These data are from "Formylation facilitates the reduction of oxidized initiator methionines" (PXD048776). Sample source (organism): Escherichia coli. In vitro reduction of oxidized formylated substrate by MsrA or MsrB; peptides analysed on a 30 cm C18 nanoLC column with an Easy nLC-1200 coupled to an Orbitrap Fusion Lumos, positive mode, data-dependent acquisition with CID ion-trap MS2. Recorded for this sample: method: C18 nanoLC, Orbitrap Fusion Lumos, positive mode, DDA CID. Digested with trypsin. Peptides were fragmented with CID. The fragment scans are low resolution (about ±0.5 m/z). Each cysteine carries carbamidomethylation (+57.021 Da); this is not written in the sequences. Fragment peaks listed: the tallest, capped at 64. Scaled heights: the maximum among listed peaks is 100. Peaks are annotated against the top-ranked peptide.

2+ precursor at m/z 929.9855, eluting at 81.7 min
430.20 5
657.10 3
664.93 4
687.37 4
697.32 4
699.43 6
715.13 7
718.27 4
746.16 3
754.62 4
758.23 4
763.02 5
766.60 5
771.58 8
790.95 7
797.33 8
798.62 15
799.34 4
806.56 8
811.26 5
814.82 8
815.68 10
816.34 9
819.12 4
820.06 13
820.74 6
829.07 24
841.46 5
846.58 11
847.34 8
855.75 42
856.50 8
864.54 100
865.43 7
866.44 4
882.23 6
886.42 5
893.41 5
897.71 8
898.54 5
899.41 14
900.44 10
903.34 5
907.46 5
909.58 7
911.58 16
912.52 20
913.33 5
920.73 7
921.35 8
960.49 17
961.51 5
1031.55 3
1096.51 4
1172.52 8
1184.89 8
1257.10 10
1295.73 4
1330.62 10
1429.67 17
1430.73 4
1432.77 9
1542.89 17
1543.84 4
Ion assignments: 430.20 (y4), 687.37 (y7), 718.27 (b7), 766.60 (y16 2+), 771.58 (b8-H2O), 816.34 (y17 2+), 829.07 (b17 2+), 846.58 (b9), 855.75 (b18-H2O 2+), 864.54 (b18 2+), 899.41 (y9), 900.44 (y9 isotope), 960.49 (b10), 961.51 (b10 isotope), 1172.52 (b12), 1295.73 (y14), 1330.62 (b14), 1429.67 (b15), 1430.73 (b15 isotope), 1432.77 (y15), 1542.89 (b16), 1543.84 (b16 isotope)
Ranked matches:
1) DLVVHPGAGNPDGTVLNAL	99%
Mass error: -1.1 ppm
Matched intensity: 54%
Backbone bonds with an ion: 13 of 18
Protein: Ribosomal large subunit pseudouridine synthase D (rluD, Q8X9F0)
Protein positions: 101-119
Species: Escherichia coli
Cleavage: one end was not made by the enzyme
Residues the ladder does not order: D1-L2, P6-G7, A8-G9, P11-D12, G13-T14